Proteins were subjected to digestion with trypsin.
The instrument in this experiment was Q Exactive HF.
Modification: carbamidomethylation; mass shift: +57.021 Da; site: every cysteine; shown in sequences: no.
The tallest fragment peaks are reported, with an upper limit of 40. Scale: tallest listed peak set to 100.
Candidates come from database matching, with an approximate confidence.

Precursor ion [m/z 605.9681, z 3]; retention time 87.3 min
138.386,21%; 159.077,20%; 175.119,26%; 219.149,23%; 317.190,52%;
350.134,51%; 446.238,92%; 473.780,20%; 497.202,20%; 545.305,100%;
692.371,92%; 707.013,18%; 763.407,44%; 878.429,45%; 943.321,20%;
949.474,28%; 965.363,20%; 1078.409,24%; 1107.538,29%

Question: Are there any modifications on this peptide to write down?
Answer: No, none to report.

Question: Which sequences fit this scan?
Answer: SDFFLVSAADAFVEAAR [high]

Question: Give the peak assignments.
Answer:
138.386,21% none; 159.077,20% internal SA; 175.119,26% y1; 219.149,23% none; 317.190,52% y3;
350.134,51% b3; 446.238,92% y4; 473.780,20% none; 497.202,20% b4; 545.305,100% y5;
692.371,92% y6; 707.013,18% none; 763.407,44% y7; 878.429,45% y8; 943.321,20% none;
949.474,28% y9; 965.363,20% none; 1078.409,24% none; 1107.538,29% y11